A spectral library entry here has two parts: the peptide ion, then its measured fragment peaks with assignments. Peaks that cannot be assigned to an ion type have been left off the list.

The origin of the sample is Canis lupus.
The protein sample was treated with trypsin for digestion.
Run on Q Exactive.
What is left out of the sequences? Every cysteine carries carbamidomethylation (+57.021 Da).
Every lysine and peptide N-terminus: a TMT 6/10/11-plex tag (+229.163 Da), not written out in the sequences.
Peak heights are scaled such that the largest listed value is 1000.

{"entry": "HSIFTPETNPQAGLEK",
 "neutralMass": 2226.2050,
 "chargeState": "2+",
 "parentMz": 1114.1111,
 "mz": [110.072, 226.120, 227.103, 230.170, 328.152, 339.234, 367.229, 376.276, 426.264, 436.249, 442.194, 454.261, 505.318, 539.349, 549.333, 567.345, 618.403, 675.425, 686.421, 714.414, 746.459, 787.468, 797.452, 815.462, 953.556, 971.573, 1041.565, 1085.612, 1105.105, 1124.597, 1142.601, 1186.667, 1238.627, 1256.641, 1395.740, 1412.761, 1481.758, 1513.798, 1660.882, 1773.948, 1851.921, 1861.000],
 "intensity": [42, 65, 33, 1000, 33, 173, 501, 406, 80, 73, 60, 553, 214, 130, 142, 422, 82, 260, 87, 414, 211, 81, 192, 358, 35, 505, 66, 113, 138, 36, 45, 90, 25, 184, 37, 455, 37, 127, 126, 37, 26, 93],
 "ann": ["immonium H", "PQ internal", "PE internal", "intact tag", "TPE internal", "a1", "b1", "y1", "a2", "b2-H2O", "PETN internal", "b2", "y2", "a3", "b3-H2O", "b3", "y3", "y4", "a4", "b4", "y5", "a5", "b5-H2O", "b5", "y7-H2O", "y7", "b7", "y8", "parent-H2O^2+", "b8-H2O", "b8", "y9", "b9-H2O", "b9", "y11-NH3", "y11", "b11", "y12", "y13", "y14", "b15", "y15"]}
Confidence: near certain

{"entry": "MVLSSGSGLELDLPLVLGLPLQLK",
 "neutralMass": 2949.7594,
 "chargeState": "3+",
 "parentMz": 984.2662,
 "mz": [101.071, 230.170, 310.214, 339.202, 361.213, 376.277, 460.280, 489.361, 573.366, 617.418, 660.391, 747.424, 827.556, 891.474, 948.502, 997.663, 1061.574, 1110.741, 1190.617, 1191.625, 1418.743, 1531.832],
 "intensity": [109, 524, 276, 120, 112, 497, 80, 249, 247, 100, 150, 90, 1000, 148, 380, 466, 183, 239, 160, 167, 292, 371],
 "ann": ["immonium Q", "intact tag", "PLV internal", "PLQ internal", "b1", "y1", "b2", "y2", "b3", "y3", "b4", "b5", "y5", "b7", "b8", "y7", "b9", "y8", "b10", "b10 M+1", "b12", "b13"]}
Confidence: very likely

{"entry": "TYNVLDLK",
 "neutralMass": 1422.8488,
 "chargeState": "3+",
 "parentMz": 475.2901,
 "mz": [136.076, 201.123, 229.118, 230.170, 331.218, 376.276, 466.288, 489.359, 494.281, 580.330, 586.375, 604.386, 608.324, 679.398, 707.392, 717.472, 935.500],
 "intensity": [187, 115, 59, 1000, 179, 888, 33, 362, 243, 136, 46, 656, 853, 149, 295, 110, 47],
 "ann": ["immonium Y", "LD-CO internal", "LD internal", "intact tag", "b1", "y1", "a2", "y2", "b2", "a3", "y3-H2O", "y3", "b3", "a4", "b4", "y4", "b6"]}
Confidence: near certain

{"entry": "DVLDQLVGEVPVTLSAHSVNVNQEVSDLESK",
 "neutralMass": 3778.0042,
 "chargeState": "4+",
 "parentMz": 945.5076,
 "mz": [101.071, 102.055, 110.071, 157.097, 169.134, 187.071, 197.129, 201.124, 230.170, 243.109, 244.093, 258.108, 280.166, 286.140, 298.176, 345.199, 372.151, 376.276, 444.265, 463.308, 557.350, 574.342, 592.350, 672.377, 705.435, 800.435, 820.463, 889.484, 907.494, 913.518, 1006.557, 1012.589, 1069.609, 1152.121, 1198.655, 1201.665, 1233.151, 1297.717],
 "intensity": [114, 114, 115, 83, 163, 139, 134, 96, 428, 112, 101, 67, 113, 155, 103, 129, 108, 567, 127, 819, 224, 71, 637, 422, 359, 1000, 193, 72, 632, 734, 265, 272, 98, 80, 428, 147, 93, 329],
 "ann": ["immonium Q", "immonium E", "immonium H", "VG internal", "VP-CO internal", "GE internal", "VP internal", "VT internal", "intact tag", "NQ internal", "DQ internal", "QE internal", "PVT-H2O internal", "VGE internal", "PVT internal", "b1", "NQE internal", "y1", "b2", "y2", "b3", "y3-H2O", "y3", "b4", "y4", "b5", "y5", "y6-H2O", "y6", "b6", "y7", "b7", "b8", "b20^2+", "b9", "b21^2+", "y21-NH3^2+", "b10"]}
Confidence: near certain

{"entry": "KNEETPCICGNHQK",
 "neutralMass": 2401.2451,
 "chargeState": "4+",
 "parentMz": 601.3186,
 "mz": [102.055, 110.071, 133.043, 230.170, 321.200, 376.276, 480.282, 487.306, 504.335, 521.801, 530.805, 596.810, 597.062, 597.312, 641.392, 659.346, 715.890, 716.389, 812.458, 881.436, 972.487, 1060.605],
 "intensity": [103, 1000, 267, 565, 244, 491, 226, 107, 449, 66, 391, 93, 509, 411, 151, 360, 80, 90, 87, 69, 62, 69],
 "ann": ["immonium E", "immonium H", "immonium C(cam)", "intact tag", "y3^2+", "y1", "b4^2+", "y2-NH3", "y2", "b5-H2O^2+", "b5^2+", "parent-H2O^4+", "parent-NH3^4+", "parent-NH3^4+ M+1", "y3", "b7^2+", "b8^2+", "b8^2+ M+1", "y5", "b11^2+", "y6", "b5"]}
Confidence: near certain